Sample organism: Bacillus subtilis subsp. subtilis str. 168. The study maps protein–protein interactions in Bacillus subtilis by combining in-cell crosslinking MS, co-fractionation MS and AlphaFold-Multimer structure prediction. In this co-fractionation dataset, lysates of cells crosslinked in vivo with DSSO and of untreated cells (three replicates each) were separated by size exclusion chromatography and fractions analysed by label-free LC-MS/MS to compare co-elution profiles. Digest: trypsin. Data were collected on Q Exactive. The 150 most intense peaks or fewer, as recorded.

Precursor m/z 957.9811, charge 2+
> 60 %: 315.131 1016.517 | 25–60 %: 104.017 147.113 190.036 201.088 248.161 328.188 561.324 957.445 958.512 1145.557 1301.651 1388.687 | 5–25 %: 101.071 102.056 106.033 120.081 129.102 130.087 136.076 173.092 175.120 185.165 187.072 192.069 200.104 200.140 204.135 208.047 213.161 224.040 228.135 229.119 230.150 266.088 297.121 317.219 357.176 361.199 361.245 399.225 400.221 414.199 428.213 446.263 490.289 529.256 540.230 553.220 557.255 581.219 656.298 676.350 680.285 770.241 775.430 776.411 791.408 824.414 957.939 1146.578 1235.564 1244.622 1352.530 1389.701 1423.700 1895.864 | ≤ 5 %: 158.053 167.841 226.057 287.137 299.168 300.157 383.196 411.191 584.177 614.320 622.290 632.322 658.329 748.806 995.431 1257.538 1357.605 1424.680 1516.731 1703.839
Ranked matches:
- VLDAQSGVEPQTETVWR	high
Modified residues: none | Theoretical neutral mass: 1913.9483 Da | Cleavages seen: 11 of 16 | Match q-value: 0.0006 | Source protein: Elongation factor G (fusA, P80868) | Location: 105-121 | Species: Bacillus subtilis | Measured neutral mass: 1913.948 Da | Order taken from the database: V1-L2, P10-Q11, T12-V15
Ions assigned:
101.07  Q immonium
102.06  E immonium
175.12  y1
185.17  a2
213.16  b2
287.14  AQS internal
300.16  LDA internal
315.13  DAQ internal
328.19  b3
361.20  y2
383.20  GVEP internal
399.23  b4
428.21  LDAQ internal
557.26  PQTET internal
614.32  b6
791.41  y6
1016.52  y8
1145.56  y9
1244.62  y10
1301.65  y11
1388.69  y12
1389.70  y12 isotope
1516.73  y13